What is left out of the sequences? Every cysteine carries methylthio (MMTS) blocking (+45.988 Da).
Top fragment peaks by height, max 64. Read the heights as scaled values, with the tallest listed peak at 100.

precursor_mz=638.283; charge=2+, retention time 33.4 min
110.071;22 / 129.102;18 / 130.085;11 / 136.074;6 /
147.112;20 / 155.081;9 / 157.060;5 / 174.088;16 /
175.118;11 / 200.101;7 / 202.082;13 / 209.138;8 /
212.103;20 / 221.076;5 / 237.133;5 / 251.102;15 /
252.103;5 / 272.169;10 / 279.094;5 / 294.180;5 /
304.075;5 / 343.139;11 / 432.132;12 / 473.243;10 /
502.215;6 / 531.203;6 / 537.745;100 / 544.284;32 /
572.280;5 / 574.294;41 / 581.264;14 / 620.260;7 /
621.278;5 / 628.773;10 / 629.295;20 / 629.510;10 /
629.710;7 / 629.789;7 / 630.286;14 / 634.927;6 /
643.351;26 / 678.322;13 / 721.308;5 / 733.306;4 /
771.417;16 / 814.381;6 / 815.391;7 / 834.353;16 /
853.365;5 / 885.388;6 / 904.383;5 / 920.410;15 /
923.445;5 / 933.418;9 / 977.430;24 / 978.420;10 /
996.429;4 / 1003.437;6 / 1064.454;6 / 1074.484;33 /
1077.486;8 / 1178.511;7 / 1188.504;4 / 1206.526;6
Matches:
1. NSPGCQVASNPR: almost certain, 99%
Modifications: only the fixed ones; Chemical formula: C49H82N18O18S2; Monoisotopic mass: 1274.5496 Da; Matched intensity: 45%; Neutral mass: 1274.551 Da; Order not shown by the fragments: S9-N10
Explained peaks:
155.081 → PG internal
174.088 → a2
175.118 → y1
202.082 → b2
212.103 → NP internal
272.169 → y2
473.243 → y4
531.203 → PGCQV internal
537.745 → y10 2+
544.284 → y5
581.264 → y11 2+
643.351 → y6
771.417 → y7
920.410 → y8
977.430 → y9
1074.484 → y10

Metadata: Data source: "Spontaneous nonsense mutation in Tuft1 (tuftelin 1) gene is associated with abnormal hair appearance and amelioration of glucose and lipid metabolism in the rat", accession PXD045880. Organism(s): Rattus norvegicus. The sample: strain: BXH6 recombinant inbred; material: liver; genotype: Tuft1 nonsense mutant. Proteolytic enzyme: trypsin. Acquired on Orbitrap Exploris 480 with HCD.